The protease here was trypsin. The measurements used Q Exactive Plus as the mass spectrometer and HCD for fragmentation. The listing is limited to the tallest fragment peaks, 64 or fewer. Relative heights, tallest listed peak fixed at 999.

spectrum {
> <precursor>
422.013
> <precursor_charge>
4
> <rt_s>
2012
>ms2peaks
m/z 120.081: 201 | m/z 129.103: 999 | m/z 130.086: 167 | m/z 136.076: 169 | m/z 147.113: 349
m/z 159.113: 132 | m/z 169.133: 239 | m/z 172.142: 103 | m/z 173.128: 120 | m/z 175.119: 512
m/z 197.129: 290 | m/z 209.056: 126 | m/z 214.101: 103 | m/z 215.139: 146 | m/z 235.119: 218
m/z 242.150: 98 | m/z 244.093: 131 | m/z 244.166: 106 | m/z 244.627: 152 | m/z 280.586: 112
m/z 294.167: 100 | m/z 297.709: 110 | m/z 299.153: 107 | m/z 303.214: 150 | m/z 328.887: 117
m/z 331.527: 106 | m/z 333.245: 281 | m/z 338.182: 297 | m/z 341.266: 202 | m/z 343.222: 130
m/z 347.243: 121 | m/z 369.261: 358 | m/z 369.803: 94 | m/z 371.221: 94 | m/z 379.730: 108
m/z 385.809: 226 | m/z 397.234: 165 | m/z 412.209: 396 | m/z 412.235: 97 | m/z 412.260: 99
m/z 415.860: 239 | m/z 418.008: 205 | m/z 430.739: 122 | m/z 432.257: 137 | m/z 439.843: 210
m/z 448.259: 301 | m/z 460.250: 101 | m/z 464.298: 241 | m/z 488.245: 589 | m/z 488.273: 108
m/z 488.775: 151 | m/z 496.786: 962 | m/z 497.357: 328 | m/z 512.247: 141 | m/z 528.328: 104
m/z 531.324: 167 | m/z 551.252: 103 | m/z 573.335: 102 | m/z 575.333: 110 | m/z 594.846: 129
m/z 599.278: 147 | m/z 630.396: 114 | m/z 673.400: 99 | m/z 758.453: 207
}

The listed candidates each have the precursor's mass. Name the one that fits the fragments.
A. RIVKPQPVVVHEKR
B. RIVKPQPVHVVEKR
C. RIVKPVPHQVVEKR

The answer is RIVKPVPHQVVEKR, option C. Matches among the b and y ions: 7 for A, 10 for B and 17 for C.

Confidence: confident, 99%
Fragment annotation:
175.119 y1
297.709 b5++
303.214 y2
331.527 y8+++
341.266 a3
347.243 b6++
369.261 b3
371.221 y6-NH3++
379.730 y6++
432.257 y3
448.259 y7++
464.298 b8++
488.273 y8-NH3++
496.786 y8++
497.357 b4
528.328 b9++
531.324 y4
594.846 y10++
630.396 y5
758.453 y6